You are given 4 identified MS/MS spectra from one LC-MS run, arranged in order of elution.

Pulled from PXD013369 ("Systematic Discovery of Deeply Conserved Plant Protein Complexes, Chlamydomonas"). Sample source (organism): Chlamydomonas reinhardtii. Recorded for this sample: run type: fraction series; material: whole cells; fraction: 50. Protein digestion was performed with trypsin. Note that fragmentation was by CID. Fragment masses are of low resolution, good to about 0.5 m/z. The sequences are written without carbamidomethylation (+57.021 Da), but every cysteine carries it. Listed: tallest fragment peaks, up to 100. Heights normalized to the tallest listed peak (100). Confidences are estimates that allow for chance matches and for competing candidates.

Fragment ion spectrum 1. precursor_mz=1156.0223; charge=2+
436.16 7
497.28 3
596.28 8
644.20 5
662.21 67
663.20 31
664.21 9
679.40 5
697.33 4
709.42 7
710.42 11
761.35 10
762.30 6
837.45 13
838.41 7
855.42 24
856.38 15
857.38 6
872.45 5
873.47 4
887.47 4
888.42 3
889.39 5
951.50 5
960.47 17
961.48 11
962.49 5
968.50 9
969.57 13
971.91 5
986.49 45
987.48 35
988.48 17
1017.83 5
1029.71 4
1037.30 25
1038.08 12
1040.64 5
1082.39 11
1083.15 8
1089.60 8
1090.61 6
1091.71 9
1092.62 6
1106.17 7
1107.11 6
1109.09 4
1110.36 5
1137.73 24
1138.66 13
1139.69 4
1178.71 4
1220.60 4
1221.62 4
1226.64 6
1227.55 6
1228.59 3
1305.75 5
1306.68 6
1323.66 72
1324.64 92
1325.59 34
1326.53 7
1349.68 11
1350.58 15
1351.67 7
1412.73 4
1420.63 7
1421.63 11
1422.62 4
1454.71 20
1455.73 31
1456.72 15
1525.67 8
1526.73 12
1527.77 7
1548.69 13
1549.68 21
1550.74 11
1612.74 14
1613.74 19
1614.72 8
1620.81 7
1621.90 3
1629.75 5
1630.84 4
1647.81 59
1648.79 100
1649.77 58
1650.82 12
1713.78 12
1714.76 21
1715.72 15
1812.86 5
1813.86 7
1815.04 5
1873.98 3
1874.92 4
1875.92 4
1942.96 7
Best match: VHMEVTSAMPHEAQVPECEK via the M+2 peak
Assignment confidence: almost certain, 98%
Annotated peaks: {"436.16": "y3", "761.35": "y6", "889.39": "y7", "960.47": "y8", "1089.60": "y9", "1226.64": "y10", "1323.66": "y11", "1454.71": "y12", "1525.67": "y13", "1612.74": "y14", "1713.78": "y15", "1812.86": "y16", "1037.30": "y18^2", "497.28": "b4", "596.28": "b5", "697.33": "b6", "855.42": "b8", "986.49": "b9", "1220.60": "b11", "1349.68": "b12", "1420.63": "b13", "1548.69": "b14", "1647.81": "b15", "1873.98": "b17", "872.45": "y7-17", "1305.75": "y11-18", "1306.68": "y11-17", "679.40": "b6-18", "837.45": "b8-18", "968.50": "b9-18", "1629.75": "b15-18", "662.21": "y5 or y11^2", "762.30": "y6 M+1", "856.38": "b8 M+1", "961.48": "y8 M+1", "987.48": "b9 M+1", "1090.61": "y9 M+1", "1227.55": "y10 M+1", "1874.92": "b17 M+1"}

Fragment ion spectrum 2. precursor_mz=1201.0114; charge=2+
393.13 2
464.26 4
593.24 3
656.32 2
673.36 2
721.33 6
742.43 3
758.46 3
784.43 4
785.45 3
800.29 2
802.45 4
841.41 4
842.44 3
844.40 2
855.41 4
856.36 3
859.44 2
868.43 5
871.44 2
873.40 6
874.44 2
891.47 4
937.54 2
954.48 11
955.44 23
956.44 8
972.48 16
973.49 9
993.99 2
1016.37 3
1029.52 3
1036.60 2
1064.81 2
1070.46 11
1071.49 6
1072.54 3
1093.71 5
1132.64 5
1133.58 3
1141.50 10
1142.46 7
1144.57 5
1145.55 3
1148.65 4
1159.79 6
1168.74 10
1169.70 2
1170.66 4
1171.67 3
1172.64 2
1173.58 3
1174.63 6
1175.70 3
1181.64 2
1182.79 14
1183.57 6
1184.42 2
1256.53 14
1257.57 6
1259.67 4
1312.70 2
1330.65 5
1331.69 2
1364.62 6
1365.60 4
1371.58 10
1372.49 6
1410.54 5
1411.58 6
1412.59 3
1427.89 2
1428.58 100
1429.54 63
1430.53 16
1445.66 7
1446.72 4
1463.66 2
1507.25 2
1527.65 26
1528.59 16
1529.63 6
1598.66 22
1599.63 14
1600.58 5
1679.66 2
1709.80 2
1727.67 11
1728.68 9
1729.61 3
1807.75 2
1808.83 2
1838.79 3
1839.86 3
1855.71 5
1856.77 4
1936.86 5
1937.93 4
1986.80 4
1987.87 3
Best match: LTAQMQEAVGDDADSM(ox)QEAMSR via the M+1 peak
Assignment confidence: almost certain, 99%
Annotated peaks: {"393.13": "y3", "464.26": "y4", "593.24": "y5", "721.33": "y6", "868.43": "y7", "955.44": "y8", "1070.46": "y9", "1141.50": "y10", "1256.53": "y11", "1371.58": "y12", "1428.58": "y13", "1527.65": "y14", "1598.66": "y15", "1727.67": "y16", "1855.71": "y17", "1986.80": "y18", "993.99": "y18^2", "673.36": "b6", "802.45": "b7", "873.40": "b8", "972.48": "b9", "1029.52": "b10", "1144.57": "b11", "1259.67": "b12", "1330.65": "b13", "1445.66": "b14", "1679.66": "b16", "1807.75": "b17", "1936.86": "b18", "1410.54": "y13-18", "1411.58": "y13-17", "1709.80": "y16-18", "1838.79": "y17-17", "656.32": "b6-17", "784.43": "b7-18", "855.41": "b8-18", "954.48": "b9-18", "1312.70": "b13-18", "874.44": "b8 M+1", "956.44": "y8 M+1", "973.49": "b9 M+1", "1071.49": "y9 M+1", "1142.46": "y10 M+1", "1145.55": "b11 M+1", "1257.57": "y11 M+1", "1331.69": "b13 M+1", "1372.49": "y12 M+1", "1412.59": "y13-17 M+1", "1429.54": "y13 M+1", "1446.72": "b14 M+1", "1528.59": "y14 M+1", "1599.63": "y15 M+1", "1728.68": "y16 M+1", "1808.83": "b17 M+1", "1839.86": "y17-17 M+1", "1856.77": "y17 M+1", "1937.93": "b18 M+1", "1987.87": "y18 M+1"}

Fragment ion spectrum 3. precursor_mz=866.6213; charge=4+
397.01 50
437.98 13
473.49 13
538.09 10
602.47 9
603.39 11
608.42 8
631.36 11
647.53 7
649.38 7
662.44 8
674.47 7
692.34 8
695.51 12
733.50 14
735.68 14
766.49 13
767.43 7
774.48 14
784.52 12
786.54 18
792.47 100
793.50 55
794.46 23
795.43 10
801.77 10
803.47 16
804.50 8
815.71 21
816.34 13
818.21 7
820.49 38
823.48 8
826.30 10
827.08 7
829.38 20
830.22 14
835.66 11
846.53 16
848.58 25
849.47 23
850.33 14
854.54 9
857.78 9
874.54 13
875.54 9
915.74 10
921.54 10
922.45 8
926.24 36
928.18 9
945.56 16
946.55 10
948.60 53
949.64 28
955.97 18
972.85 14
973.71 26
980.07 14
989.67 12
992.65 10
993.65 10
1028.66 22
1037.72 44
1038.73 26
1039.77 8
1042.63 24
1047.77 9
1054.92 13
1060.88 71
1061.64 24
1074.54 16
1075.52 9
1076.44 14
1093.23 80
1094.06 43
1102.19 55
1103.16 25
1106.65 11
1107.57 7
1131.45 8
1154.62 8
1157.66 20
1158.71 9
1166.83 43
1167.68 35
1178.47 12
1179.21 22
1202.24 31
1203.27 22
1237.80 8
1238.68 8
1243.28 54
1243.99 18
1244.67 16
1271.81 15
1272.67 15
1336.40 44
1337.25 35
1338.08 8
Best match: DAPPPPVDAEAAEEEDDEYEDKEEPSGM(ox)GSIK via the M+1 peak
Assignment confidence: almost certain, 99%
Annotated peaks: {"608.42": "y6", "792.47": "y8", "397.01": "y8^2", "921.54": "y9", "1178.47": "y11", "647.53": "y12^2", "915.74": "y16^2", "972.85": "y17^2", "1037.72": "y18^2", "1102.19": "y19^2", "1166.83": "y20^2", "1202.24": "y21^2", "1237.80": "y22^2", "674.47": "b7", "1131.45": "b12", "1271.81": "b23^2", "1336.40": "b24^2", "695.51": "y7 or b14^2", "1093.23": "y30^3 or y19-18^2", "793.50": "y8 M+1"}

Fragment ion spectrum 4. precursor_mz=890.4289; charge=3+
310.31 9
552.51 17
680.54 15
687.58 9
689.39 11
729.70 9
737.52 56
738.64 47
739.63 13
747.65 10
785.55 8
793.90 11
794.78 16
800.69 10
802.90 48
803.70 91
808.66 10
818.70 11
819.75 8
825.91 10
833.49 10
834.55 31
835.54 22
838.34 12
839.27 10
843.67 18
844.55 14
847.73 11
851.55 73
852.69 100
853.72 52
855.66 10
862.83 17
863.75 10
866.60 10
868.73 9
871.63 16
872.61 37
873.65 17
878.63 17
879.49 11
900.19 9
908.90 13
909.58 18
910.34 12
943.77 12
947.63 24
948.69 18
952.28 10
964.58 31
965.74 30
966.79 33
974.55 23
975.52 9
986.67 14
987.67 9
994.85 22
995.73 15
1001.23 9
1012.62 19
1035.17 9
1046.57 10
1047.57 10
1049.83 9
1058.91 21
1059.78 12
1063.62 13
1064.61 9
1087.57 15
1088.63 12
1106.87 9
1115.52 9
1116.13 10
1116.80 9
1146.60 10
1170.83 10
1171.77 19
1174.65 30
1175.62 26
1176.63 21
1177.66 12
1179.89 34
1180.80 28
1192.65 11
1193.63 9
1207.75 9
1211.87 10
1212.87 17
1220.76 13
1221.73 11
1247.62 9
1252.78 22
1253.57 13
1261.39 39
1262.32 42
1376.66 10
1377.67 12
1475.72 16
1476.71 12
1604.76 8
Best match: NIYDSFDKYTEVEVLNGQNQYK via the M+2 peak
Assignment confidence: highly likely, 95%
Annotated peaks: {"310.31": "y2", "552.51": "y4", "680.54": "y5", "737.52": "y6", "851.55": "y7", "964.58": "y8", "1063.62": "y9", "1192.65": "y10", "1220.76": "y20^2", "855.66": "b7", "1146.60": "b9", "1247.62": "b10", "1376.66": "b11", "1475.72": "b12", "1604.76": "b13", "802.90": "b13^2", "852.69": "b14^2", "994.85": "b17^2", "1058.91": "b18^2", "1179.89": "b20^2", "1261.39": "b21^2", "833.49": "y7-18", "1064.61": "y9 M+1", "1193.63": "y10 M+1", "1476.71": "b12 M+1"}